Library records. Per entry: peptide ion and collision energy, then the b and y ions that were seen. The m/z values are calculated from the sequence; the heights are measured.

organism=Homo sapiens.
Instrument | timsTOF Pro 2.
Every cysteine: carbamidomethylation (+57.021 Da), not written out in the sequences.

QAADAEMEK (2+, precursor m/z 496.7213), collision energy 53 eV
276.155		61 = y2
386.167		100 = b4
407.196		72 = y3
536.238		37 = y4
607.276		66 = y5
722.303		53 = y6
793.340		47 = y7
864.377		49 = y8

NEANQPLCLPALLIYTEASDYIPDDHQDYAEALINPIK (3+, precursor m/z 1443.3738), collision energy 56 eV
147.113		85 = y1
315.130		30 = b3
357.250		61 = y3
429.173		78 = b4
471.293		77 = y4
557.231		52 = b5
584.377		12 = y5
654.284		85 = b6
919.950		100 = y16^2+
968.578		30 = y9
1040.483		61 = b9
1058.023		36 = y18^2+
1309.616		28 = y23^2+
1321.657		51 = b12
1447.690		75 = y25^2+
1541.727		59 = b27^2+
1547.825		22 = b14
1644.819		83 = y29^2+
1741.839		23 = y15
1837.919		41 = y32^2+
1838.892		11 = y16
1886.445		40 = y33^2+

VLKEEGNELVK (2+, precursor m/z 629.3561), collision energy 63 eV
213.160		53 = b2
246.181		27 = y2
341.255		54 = b3
359.265		21 = y3
470.297		67 = b4
488.308		44 = y4
599.340		47 = b5
602.351		35 = y5
656.361		16 = b6
659.372		54 = y6
770.404		42 = b7
788.415		100 = y7
899.447		44 = b8
917.457		92 = y8
1012.531		44 = b9
1045.552		60 = y9
1158.636		30 = y10

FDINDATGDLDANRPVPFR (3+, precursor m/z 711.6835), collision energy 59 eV
263.103		34 = b2
419.240		38 = y3
478.775		56 = y8^2+
592.830		33 = y10^2+
615.361		19 = y5
678.855		15 = y12^2+
729.378		76 = y13^2+
764.897		53 = y14^2+
822.410		62 = y15^2+
879.432		100 = y16^2+
935.974		37 = y17^2+
993.487		76 = y18^2+

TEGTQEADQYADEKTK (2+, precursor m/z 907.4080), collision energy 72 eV
231.098		65 = b2
248.160		47 = y2
288.119		31 = b3
376.255		23 = y3
389.167		18 = b4
505.298		28 = y4
517.225		27 = b5
620.325		47 = y5
646.268		36 = b6
691.362		28 = y6
717.305		17 = b7
832.332		24 = b8
854.425		63 = y7
960.391		19 = b9
982.484		16 = y8
1097.511		23 = y9
1123.454		10 = b10
1168.548		100 = y10
1194.491		16 = b11
1297.591		43 = y11
1309.518		16 = b12
1425.649		18 = y12
1438.560		13 = b13
1526.697		26 = y13
1566.655		12 = b14
1583.718		14 = y14
1667.703		9 = b15

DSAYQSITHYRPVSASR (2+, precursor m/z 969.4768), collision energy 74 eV
203.066		100 = b2
420.220		69 = y4
437.167		79 = b4
616.341		78 = y6
1166.511		87 = b10

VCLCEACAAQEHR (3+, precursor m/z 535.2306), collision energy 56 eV
175.119		29 = y1
260.106		33 = b2
312.178		53 = y2
373.190		19 = b3
441.220		25 = y3
533.221		32 = b4
536.235		10 = y9^2+
569.279		41 = y4
640.316		83 = y5
662.264		24 = b5
711.353		11 = y6
715.286		27 = b12^2+
871.384		100 = y7
942.421		33 = y8
1071.464		20 = y9
1231.494		12 = y10

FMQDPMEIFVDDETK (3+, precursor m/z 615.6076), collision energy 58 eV
248.160		34 = y2
377.203		40 = y3
407.175		30 = b3
427.201		21 = y7^2+
492.230		100 = y4
522.202		24 = b4
607.257		54 = y5
619.254		31 = b5
706.325		30 = y6
750.295		11 = b6
853.394		69 = y7
879.338		41 = b7
966.478		20 = y8
992.422		30 = b8
1095.521		10 = y9

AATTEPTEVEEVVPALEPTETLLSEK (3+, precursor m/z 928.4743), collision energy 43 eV
143.081		100 = b2
147.113		98 = y1
244.129		77 = b3
345.177		52 = b4
363.187		79 = y3
410.227		9 = y7^2+
474.219		79 = b5
476.271		64 = y4
571.272		66 = b6
589.356		73 = y5
672.320		73 = b7
690.403		58 = y6
801.362		53 = b8
819.446		58 = y7
900.431		37 = b9
920.494		23 = y8
1017.546		61 = y9
1029.474		34 = b10
1146.589		61 = y10
1158.516		64 = b11
1259.673		26 = y11
1427.763		90 = y13
1526.831		11 = y14

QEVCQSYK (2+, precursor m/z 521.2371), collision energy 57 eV
258.108		39 = b2
310.176		51 = y2
357.177		28 = b3
397.208		48 = y3
525.267		20 = y4
645.266		20 = b5
685.297		100 = y5
784.366		43 = y6
913.408		26 = y7

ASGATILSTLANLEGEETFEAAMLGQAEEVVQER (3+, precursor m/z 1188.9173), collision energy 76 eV
216.098		17 = b3
287.135		63 = b4
388.183		19 = b5
432.220		38 = y3
480.243		49 = y8^2+
531.289		46 = y4
614.351		77 = b7
694.846		55 = y12^2+
701.383		37 = b8
759.400		24 = y6
888.442		30 = y7
915.515		46 = b10
959.479		33 = y8
1087.538		58 = y9
1100.595		57 = b12
1112.015		58 = y20^2+
1144.559		100 = y10
1213.679		8 = b13
1257.643		43 = y11
1388.684		9 = y12
1399.743		50 = b15
1459.721		9 = y13
1530.758		45 = y14
1532.743		10 = y28^2+
1659.801		11 = y15
1758.876		9 = b18
1806.869		19 = y16

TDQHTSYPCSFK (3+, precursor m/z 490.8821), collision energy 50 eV
217.082		78 = b2
294.181		89 = y2
381.213		31 = y3
401.184		55 = y6^2+
482.199		49 = b4
541.244		100 = y4
583.247		75 = b5
638.297		58 = y5
670.279		30 = b6
833.342		40 = b7
888.392		61 = y7
989.440		40 = y8

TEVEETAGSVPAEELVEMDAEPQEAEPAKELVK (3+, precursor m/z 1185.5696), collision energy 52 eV
147.113		75 = y1
231.098		100 = b2
330.166		70 = b3
359.265		50 = y3
459.209		33 = b4
488.308		68 = y4
588.251		56 = b5
616.403		40 = y5
621.340		30 = y11^2+
669.867		65 = y12^2+
687.440		49 = y6
689.299		14 = b6
760.336		51 = b7
784.493		89 = y7
817.357		42 = b8
913.535		49 = y8
984.572		65 = y9
1113.615		20 = y10
1241.674		80 = y11
1338.726		73 = y12
1467.769		28 = y13
1538.806		20 = y14
1653.833		45 = y15
1784.874		31 = y16
1913.916		33 = y17

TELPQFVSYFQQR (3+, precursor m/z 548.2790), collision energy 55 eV
231.098		100 = b2
303.178		42 = y2
344.182		63 = b3
431.236		49 = y3
578.305		37 = y4
716.361		37 = b6
741.368		39 = y5
828.400		81 = y6
927.468		43 = y7
1074.537		8 = y8